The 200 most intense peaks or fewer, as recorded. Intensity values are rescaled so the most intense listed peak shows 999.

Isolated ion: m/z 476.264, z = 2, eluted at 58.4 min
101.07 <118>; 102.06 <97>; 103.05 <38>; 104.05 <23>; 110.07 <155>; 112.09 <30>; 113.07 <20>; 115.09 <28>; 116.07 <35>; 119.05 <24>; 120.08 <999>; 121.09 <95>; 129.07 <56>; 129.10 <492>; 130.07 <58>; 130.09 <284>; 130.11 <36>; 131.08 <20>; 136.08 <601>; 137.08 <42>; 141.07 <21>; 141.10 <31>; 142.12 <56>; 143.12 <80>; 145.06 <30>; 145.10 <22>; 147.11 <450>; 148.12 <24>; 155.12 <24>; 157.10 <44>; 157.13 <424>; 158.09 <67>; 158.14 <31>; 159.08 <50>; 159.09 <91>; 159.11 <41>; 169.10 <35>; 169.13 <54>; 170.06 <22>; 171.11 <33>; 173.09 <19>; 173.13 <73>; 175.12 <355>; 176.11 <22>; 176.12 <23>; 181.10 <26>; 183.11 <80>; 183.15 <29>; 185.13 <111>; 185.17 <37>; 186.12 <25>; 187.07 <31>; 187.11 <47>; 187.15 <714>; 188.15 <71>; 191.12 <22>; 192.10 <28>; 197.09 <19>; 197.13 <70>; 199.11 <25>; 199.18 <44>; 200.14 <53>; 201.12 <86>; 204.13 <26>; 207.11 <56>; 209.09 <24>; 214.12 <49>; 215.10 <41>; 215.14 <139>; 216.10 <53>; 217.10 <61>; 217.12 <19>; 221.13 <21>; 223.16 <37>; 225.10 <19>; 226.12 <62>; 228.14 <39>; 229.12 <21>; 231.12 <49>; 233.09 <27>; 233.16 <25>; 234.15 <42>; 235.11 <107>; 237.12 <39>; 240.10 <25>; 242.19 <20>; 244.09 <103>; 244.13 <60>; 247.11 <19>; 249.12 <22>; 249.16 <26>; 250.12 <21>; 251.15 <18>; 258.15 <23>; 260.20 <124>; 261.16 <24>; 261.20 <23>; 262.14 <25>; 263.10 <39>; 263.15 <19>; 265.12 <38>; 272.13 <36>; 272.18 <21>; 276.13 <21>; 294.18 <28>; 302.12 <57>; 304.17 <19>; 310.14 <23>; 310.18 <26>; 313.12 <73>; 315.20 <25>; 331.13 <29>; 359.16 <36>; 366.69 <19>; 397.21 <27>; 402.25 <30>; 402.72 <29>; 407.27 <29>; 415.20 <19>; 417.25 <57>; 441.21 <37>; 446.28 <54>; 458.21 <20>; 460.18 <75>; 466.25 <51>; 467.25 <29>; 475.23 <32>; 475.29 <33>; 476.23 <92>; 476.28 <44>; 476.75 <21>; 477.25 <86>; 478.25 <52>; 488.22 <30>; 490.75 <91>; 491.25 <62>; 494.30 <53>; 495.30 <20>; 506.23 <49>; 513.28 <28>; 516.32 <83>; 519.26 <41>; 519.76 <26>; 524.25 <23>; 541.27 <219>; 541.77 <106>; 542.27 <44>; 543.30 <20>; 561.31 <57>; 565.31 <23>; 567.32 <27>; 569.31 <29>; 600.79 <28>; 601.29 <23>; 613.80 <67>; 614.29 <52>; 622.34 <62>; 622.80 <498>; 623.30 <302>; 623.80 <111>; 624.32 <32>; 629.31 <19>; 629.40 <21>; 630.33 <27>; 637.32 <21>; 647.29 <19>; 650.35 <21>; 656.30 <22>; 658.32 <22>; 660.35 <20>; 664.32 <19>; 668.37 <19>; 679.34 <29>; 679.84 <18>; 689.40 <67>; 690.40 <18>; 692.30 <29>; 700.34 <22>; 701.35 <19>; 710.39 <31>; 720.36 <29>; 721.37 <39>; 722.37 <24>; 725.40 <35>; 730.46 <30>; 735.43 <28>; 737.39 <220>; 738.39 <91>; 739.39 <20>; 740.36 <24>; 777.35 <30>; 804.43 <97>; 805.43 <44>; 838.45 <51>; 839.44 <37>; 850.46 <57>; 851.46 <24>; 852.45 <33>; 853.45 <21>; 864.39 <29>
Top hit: TLNESFIK
Certainty: near certain, 99%
PTMs: none | Molecular formula: C43H70N10O14 | Bond coverage: 5 of 7 | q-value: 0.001 | Source protein: Protein GVP36 (CAALFM_C111120CA, Q59WJ7) | Position in protein: 234-241 | Protein's organism: Candida albicans
Ions assigned: imm(E) (102.06), imm(F) (120.08), imm(F) isotope (121.09), y1-H2O (129.10), y1-NH3 (130.09), y1-H2O isotope (130.11), y1 (147.11), y1 isotope (148.12), a2 (187.15), a2 isotope (188.15), b2-H2O (197.13), b2 (215.14), y2-H2O (242.19), y2 (260.20), y2 isotope (261.20), NES-H2O internal (313.12), NES internal (331.13), y3 (407.27), y4 (494.30), y4 isotope (495.30), y6-NH3 (720.36), y6 (737.39), y6 isotope (738.39), y6 2nd isotope (739.39)
Probable co-eluting peptide: FDKDWLK, 2+, precursor 476.25. Ions: b2 (263.10), y3 (446.28), b4 (506.23), y4 (561.31), y5 (689.40), y6 (804.43)

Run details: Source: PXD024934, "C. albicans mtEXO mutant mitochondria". Species sampled: Candida albicans. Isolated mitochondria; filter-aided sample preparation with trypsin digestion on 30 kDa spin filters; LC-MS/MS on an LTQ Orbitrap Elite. The sample: material: isolated mitochondria; extract: FASP trypsin digest. Digestion was done with trypsin. Instrument = LTQ Orbitrap Elite; fragmentation = HCD.